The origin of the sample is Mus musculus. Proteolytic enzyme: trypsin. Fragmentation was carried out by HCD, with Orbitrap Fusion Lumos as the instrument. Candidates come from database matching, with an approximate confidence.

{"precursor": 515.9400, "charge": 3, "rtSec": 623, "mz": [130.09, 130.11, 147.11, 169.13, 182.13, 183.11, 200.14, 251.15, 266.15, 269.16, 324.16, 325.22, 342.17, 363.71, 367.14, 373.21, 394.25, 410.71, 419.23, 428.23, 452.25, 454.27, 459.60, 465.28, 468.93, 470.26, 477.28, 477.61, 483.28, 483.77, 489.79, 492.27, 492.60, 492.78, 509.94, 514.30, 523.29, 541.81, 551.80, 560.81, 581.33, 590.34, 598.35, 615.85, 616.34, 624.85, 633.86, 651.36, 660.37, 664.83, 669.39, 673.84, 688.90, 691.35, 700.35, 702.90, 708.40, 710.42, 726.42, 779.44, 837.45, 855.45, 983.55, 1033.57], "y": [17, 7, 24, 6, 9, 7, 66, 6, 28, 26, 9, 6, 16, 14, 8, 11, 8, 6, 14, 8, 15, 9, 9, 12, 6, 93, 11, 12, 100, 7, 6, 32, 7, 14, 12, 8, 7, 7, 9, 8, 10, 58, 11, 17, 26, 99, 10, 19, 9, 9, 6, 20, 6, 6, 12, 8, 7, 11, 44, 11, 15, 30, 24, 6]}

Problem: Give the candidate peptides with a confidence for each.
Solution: {"AKS(+79.97)PVKEGAKPPEK": "99%"}

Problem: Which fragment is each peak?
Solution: 147.11 = y1; 373.21 = y3; 470.26 = y4; 598.35 = y5; 669.39 = y6; 726.42 = y7; 363.71 = y7^2+; 855.45 = y8; 428.23 = y8^2+; 983.55 = y9; 492.27 = y9^2+; 541.81 = y10^2+; 590.34 = y11^2+; 673.84 = y12^2+; 200.14 = b2; 367.14 = b3; 691.35 = b6; 410.71 = b7^2+; 700.35 = b13^2+; 130.09 = y1-NH3; 452.25 = y4-H2O; 581.33 = y5-NH3; 708.40 = y7-H2O; 837.45 = y8-H2O; 419.23 = y8-H2O^2+; 483.77 = y9-NH3^2+; 624.85 = y12-H3PO4^2+; 664.83 = y12-H2O^2+; 688.90 = y13-H3PO4^2+; 182.13 = b2-H2O; 183.11 = b2-NH3; 269.16 = b3-H3PO4; 465.28 = b5-H3PO4; 779.44 = b8-H3PO4; 489.79 = b10-H3PO4^2+; 651.36 = b13-H3PO4^2+; 483.28 = precursor-H3PO4^3+; 509.94 = precursor-H2O^3+; 324.16 = PPE internal; 325.22 = PVK internal; 394.25 = AKPP internal; 454.27 = PVKE internal

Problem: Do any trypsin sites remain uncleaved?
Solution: 2 missed, following K2 and K6.

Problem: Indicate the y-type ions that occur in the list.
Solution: y1, y3, y4, y5, y6, y7, y8, y9, y10, y11 and y12.

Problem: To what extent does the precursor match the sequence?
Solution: Calculated m/z 515.9394 implies an error of +1.2 ppm.

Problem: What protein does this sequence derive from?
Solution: Neurofilament heavy polypeptide (Nefh, P19246), residues 813 to 826.